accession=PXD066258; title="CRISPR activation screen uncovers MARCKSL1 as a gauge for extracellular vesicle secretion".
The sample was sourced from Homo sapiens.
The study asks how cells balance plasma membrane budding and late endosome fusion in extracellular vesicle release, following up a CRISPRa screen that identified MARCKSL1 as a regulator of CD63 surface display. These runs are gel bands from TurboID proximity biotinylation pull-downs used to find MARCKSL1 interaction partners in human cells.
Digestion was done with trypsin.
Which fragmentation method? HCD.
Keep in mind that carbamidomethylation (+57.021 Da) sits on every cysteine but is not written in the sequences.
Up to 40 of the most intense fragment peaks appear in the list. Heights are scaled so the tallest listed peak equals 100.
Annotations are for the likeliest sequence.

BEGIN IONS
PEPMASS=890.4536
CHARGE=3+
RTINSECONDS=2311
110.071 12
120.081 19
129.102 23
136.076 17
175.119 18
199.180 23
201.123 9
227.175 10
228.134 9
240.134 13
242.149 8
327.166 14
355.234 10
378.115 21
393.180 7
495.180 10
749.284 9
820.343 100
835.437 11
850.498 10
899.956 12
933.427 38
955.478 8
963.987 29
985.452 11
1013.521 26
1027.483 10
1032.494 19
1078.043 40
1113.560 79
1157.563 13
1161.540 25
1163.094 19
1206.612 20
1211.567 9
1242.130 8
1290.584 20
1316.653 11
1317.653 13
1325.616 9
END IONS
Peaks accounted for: {"imm. F": 120.081, "imm. Y": 136.076, "y1": 175.119, "internal SI": 201.123, "internal VQ": 228.134, "b3-H2O": 240.134, "internal LQ": 242.149, "b4-H2O": 327.166, "y14++": 835.437, "y15++": 899.956, "y16-NH3++": 955.478, "y16++": 963.987, "y17++": 1013.521, "y18++": 1078.043, "y19++": 1113.560, "y20++": 1163.094, "y21++": 1206.612, "y22++": 1242.130}
Sequences that fit:
1. VSASVAEVQEQYTERLQASISAFR, very likely, 90%
Modified residues: none; Molecular formula: C115H185N33O40; Precursor mass error: -2.5 ppm; Bond coverage: 10 of 23; Residues the ladder does not order: V1-S2, Q11-F23